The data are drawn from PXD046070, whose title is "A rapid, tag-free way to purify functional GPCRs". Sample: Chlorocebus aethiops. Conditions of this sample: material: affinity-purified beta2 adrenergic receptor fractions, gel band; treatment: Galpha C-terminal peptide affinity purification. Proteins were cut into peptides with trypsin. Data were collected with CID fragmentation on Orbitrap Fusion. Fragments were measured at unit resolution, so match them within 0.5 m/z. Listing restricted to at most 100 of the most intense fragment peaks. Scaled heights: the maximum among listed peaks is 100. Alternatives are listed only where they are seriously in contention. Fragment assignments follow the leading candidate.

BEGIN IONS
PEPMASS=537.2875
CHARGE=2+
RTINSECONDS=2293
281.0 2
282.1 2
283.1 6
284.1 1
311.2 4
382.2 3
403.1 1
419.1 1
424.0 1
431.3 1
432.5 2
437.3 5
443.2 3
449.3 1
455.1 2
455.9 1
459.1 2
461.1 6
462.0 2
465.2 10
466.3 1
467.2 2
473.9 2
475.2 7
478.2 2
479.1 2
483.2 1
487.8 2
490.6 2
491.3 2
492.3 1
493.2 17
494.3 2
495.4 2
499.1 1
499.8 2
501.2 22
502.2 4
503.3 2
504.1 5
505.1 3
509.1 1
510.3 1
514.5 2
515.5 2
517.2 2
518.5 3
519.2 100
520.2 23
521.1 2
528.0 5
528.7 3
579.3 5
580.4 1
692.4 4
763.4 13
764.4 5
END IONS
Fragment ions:
  579.3 y5
  692.4 y6 +I
  763.4 y7 +A
  311.2 b2 +YF
  382.2 b3 +A
  495.4 b4 +I
  283.1 a2
  580.4 y5+i
  764.4 y7+i
Assignment: YFAITSPFK (fairly high, 90%)
Modified residues: none
Chemical formula: C54H76N10O13
Theoretical neutral mass: 1072.5593 Da
Mass error: +1.0 ppm